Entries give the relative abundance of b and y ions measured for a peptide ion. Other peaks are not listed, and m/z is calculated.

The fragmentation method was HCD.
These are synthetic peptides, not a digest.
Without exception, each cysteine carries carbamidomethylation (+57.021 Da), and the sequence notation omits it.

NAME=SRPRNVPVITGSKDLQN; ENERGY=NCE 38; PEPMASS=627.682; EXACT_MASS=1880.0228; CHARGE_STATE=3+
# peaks
m/z 133.061: 1100 "y1"
m/z 244.140: 800 "b2"
m/z 249.151: 300 "b4++"
m/z 261.119: 1000 "y2"
m/z 306.172: 1100 "b5++"
m/z 355.706: 500 "b6++"
m/z 374.203: 100 "y3"
m/z 404.233: 700 "b7++"
m/z 453.767: 1899 "b8++"
m/z 489.230: 500 "y4"
m/z 510.309: 2000 "b9++"
m/z 560.833: 1801 "b10++"
m/z 589.344: 2900 "b11++"
m/z 611.337: 400 "b5"
m/z 632.860: 4700 "b12++"
m/z 696.907: 3501 "b13++"
m/z 710.406: 300 "b6"
m/z 754.421: 10000 "b14++"
m/z 810.963: 1300 "b15++"
m/z 862.427: 200 "y8"
m/z 874.992: 300 "b16++"
m/z 906.527: 200 "b8"
m/z 1019.611: 100 "b9"
m/z 1264.712: 200 "b12"
$$$$

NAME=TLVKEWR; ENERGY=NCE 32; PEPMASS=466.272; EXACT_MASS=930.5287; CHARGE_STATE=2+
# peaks
m/z 175.119: 900 "y1"
m/z 215.139: 6201 "b2"
m/z 309.672: 1400 "y4++"
m/z 314.207: 300 "b3"
m/z 359.206: 2900 "y5++"
m/z 361.198: 4299 "y2"
m/z 415.748: 1300 "y6++"
m/z 490.241: 3301 "y3"
m/z 571.345: 300 "b5"
m/z 618.336: 7700 "y4"
m/z 717.404: 10000 "y5"
m/z 830.488: 400 "y6"
$$$$

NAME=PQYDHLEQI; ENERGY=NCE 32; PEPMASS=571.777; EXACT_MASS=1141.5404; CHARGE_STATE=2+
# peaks
m/z 132.102: 4600 "y1"
m/z 226.119: 10000 "b2"
m/z 260.160: 2600 "y2"
m/z 321.138: 3899 "b5++"
m/z 377.680: 3000 "b6++"
m/z 442.201: 10000 "b7++"
m/z 504.209: 2900 "b4"
m/z 506.230: 4700 "b8++"
m/z 641.268: 7900 "b5"
m/z 754.352: 3701 "b6"
m/z 883.394: 7700 "b7"
m/z 917.436: 2800 "y7"
m/z 1011.453: 3401 "b8"
$$$$

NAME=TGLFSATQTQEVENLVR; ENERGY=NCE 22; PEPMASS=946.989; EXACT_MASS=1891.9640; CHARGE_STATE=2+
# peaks
m/z 159.076: 300 "b2"
m/z 175.119: 5698 "y1"
m/z 272.160: 5498 "b3"
m/z 274.187: 3899 "y2"
m/z 387.271: 2200 "y3"
m/z 419.229: 3501 "b4"
m/z 501.314: 4900 "y4"
m/z 506.261: 2300 "b5"
m/z 577.298: 3999 "b6"
m/z 630.357: 7500 "y5"
m/z 658.844: 400 "y11++"
m/z 678.346: 2500 "b7"
m/z 694.362: 200 "y12++"
m/z 729.425: 4299 "y6"
m/z 737.878: 1400 "y13++"
m/z 806.404: 3601 "b8"
m/z 811.413: 7002 "y14++"
m/z 858.468: 5000 "y7"
m/z 867.955: 1899 "y15++"
m/z 896.465: 300 "y16++"
m/z 907.452: 2700 "b9"
m/z 986.527: 5698 "y8"
m/z 1035.510: 1500 "b10"
m/z 1087.574: 10000 "y9"
m/z 1164.553: 1700 "b11"
m/z 1215.633: 5898 "y10"
m/z 1263.622: 2600 "b12"
m/z 1316.680: 8999 "y11"
m/z 1387.718: 4299 "y12"
m/z 1392.664: 1500 "b13"
m/z 1474.750: 5698 "y13"
m/z 1506.707: 600 "b14"
m/z 1619.791: 1200 "b15"
m/z 1621.818: 600 "y14"
m/z 1718.859: 1600 "b16"
$$$$

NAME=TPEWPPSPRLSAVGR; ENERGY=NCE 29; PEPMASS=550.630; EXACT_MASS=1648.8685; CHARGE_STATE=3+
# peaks
m/z 175.119: 200 "y1"
m/z 199.108: 800 "b2"
m/z 328.150: 1100 "b3"
m/z 428.262: 100 "y8++"
m/z 514.230: 600 "b4"
m/z 520.304: 1200 "y10++"
m/z 568.830: 10000 "y11++"
m/z 661.870: 3000 "y12++"
m/z 726.391: 2100 "y13++"
m/z 774.918: 300 "y14++"
$$$$